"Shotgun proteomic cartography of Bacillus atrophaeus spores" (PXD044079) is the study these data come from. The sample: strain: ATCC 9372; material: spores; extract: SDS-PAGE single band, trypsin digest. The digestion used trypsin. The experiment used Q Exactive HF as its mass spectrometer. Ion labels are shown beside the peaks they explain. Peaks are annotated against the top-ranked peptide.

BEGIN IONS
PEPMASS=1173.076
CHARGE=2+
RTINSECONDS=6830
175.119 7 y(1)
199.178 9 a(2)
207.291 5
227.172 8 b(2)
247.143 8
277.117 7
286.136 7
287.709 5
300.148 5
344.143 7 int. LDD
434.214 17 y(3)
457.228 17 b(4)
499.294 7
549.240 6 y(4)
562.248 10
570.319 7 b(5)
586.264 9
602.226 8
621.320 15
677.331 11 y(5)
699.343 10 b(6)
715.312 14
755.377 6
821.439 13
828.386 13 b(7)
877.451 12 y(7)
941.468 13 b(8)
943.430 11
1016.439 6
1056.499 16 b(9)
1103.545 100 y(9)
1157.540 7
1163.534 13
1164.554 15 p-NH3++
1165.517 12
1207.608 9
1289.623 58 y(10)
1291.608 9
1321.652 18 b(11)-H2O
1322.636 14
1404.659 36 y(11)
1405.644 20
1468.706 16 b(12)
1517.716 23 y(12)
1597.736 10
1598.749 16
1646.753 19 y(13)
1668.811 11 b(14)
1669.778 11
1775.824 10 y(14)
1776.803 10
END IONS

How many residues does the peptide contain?
It contains 19 residues.

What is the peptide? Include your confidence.
  LLDDLEELDWPESIKDMQR - 0.99